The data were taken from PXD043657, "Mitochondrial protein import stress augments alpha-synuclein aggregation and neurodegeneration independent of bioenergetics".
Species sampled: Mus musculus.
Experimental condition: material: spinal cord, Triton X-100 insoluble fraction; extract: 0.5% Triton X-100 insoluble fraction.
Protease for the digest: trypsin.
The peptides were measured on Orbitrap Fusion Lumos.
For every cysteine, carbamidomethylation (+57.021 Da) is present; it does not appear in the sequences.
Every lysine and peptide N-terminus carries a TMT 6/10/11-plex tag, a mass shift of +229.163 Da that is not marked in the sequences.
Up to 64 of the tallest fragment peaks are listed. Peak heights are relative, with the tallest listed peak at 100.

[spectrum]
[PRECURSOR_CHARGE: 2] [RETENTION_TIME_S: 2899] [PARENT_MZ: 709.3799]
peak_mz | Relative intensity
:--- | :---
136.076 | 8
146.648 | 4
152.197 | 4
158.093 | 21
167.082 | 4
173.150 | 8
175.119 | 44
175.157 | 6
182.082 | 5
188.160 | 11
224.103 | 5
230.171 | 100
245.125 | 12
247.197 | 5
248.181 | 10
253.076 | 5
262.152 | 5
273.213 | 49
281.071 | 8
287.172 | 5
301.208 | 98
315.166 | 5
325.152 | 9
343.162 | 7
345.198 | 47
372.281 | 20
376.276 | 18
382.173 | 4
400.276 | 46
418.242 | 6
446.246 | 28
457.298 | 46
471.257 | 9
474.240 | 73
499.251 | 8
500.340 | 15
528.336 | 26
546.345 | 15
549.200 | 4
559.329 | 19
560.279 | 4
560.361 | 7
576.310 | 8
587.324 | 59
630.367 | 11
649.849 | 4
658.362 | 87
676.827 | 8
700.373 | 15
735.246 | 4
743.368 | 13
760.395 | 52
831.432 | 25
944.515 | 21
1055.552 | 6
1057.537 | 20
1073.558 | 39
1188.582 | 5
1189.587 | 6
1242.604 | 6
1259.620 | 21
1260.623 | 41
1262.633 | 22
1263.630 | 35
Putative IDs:
1. DELAPSGTGVSR	99%
Chemical formula: C56[13C]4H101N16[15N]O22 | Calculated monoisotopic mass: 1416.7412 Da | Precursor mass error: +2.9 ppm | Share of listed intensity explained: 55% | Bond coverage: 9 of 11
Peak annotations: {"y1+": 175.12, "y2+": 262.15, "y4+": 418.24, "y6+": 576.31, "y8+": 760.40, "y9+": 831.43, "y10+": 944.52, "y11+": 1073.56, "b1+": 345.20, "b2+": 474.24, "b3+": 587.32, "b4+": 658.36, "b9+": 1057.54, "y1-NH3+": 158.09, "y2-NH3+": 245.13, "y8-NH3+": 743.37, "y11-H2O+": 1055.55, "a2+": 446.25, "a3+": 559.33, "a4+": 630.37, "parent-H2O++": 700.37, "int. GTGV": 315.17, "int. PSGT": 343.16, "int. PSGTGV": 499.25, "cleaved tag": 230.17}